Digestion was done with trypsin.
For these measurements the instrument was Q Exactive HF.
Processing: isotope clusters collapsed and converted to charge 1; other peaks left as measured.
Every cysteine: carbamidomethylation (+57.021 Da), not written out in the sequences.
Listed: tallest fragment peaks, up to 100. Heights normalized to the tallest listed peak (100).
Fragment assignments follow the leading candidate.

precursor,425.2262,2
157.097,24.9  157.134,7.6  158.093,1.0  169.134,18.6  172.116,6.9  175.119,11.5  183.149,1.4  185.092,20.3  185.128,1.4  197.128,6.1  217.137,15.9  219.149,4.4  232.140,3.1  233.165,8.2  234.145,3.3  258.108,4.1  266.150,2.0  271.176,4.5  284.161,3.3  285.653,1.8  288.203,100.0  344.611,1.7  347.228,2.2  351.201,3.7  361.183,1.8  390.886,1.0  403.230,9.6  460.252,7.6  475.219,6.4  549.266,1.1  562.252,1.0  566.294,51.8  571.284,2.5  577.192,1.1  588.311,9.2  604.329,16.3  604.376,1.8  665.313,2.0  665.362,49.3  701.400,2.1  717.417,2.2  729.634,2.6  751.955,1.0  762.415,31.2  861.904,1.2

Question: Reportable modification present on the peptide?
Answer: None to report.

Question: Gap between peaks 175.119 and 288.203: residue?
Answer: A difference of 113.084 is observed; it matches leucine or isoleucine (L/I), residue mass 113.084.

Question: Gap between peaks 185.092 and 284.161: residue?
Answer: The match is valine (V): gap 99.069, residue mass 99.068.

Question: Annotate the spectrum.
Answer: 175.12 [y1 +R], 288.20 [y2 +I], 403.23 [y3 +D], 566.29 [y4 +Y], 665.36 [y5 +V], 762.42 [y6 +P], 185.09 [b2 +SP], 284.16 [b3 +V], 562.25 [b5 +YD], 158.09 [y1-NH3], 271.18 [y2-NH3], 549.27 [y4-NH3], 266.15 [b3-H2O], 157.10 [a2], 169.13 [int. PV-CO], 197.13 [int. PV], 475.22 [int. PVYD]

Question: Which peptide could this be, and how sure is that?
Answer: SPVYDIR 0.99

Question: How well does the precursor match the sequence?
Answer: -1.6 ppm, based on a calculated m/z of 425.2269.